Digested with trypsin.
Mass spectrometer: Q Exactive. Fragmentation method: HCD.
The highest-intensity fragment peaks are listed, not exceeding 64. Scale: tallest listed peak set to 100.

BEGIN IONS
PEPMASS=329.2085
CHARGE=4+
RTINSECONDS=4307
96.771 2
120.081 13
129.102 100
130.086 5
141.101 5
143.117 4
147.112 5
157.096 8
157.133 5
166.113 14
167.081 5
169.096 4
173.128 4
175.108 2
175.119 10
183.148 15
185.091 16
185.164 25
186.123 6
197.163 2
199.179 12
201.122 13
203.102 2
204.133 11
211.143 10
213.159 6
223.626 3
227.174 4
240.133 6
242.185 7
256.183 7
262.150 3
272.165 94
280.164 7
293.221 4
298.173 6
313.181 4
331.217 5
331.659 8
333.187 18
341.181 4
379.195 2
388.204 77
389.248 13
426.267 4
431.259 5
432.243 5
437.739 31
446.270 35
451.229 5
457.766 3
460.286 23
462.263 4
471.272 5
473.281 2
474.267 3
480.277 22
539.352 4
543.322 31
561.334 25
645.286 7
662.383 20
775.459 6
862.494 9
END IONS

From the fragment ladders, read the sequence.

The neutral mass is 1312.805 Da for the 4+ precursor at m/z 329.2085.

From a start of water plus a proton (19.018), the y ions read from the C-terminal end:
y1 147.112: +128.094 = K
y2 204.133: +57.021 = G
y3 389.248: +185.115 = K(+57.02)
y4 460.286: +71.038 = A
y5 561.334: +101.048 = T
y6 662.383: +101.049 = T
y7 775.459: +113.076 = L/I
y8 862.494: +87.035 = S
From the end of the y ladder to the whole peptide (MH+): 451.32 = a gap that this step does not resolve

In the b series, reading runs from the N-terminus and begins at a proton (1.007):
b2 227.174: +226.167 = perhaps L/I + L/I
b ion 539.352: +312.178 = a gap that this step does not resolve

Across the two ladders, b 227.174 to the complement of y 862.494: 225.15 = a gap that could be K + P

Putting the steps together: {226.167}{225.15}SLTTAK[Carbamidomethyl]GK. This is not a full sequence. Read L as L or I.

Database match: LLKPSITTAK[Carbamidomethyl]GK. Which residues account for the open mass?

LL accounts for the 226.167 gap (calc. 226.168).
KP accounts for the 225.15 gap (calc. 225.148).
Whole peptide: calculated 1312.808 Da, measured 1312.805.

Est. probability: 0.90
Interpreted peaks:
m/z 147.11: y1
m/z 204.13: y2
m/z 389.25: y3
m/z 460.29: y4
m/z 561.33: y5
m/z 662.38: y6
m/z 775.46: y7
m/z 862.49: y8
m/z 480.28: y9^2
m/z 227.17: b2
m/z 539.35: b5
m/z 129.10: y1-18
m/z 130.09: y1-17
m/z 186.12: y2-18
m/z 543.32: y5-18
m/z 272.17: y5-18^2
m/z 471.27: y9-18^2
m/z 199.18: a2
m/z 280.16: int. PSI-18
m/z 298.17: int. PSI
m/z 426.27: int. LKPS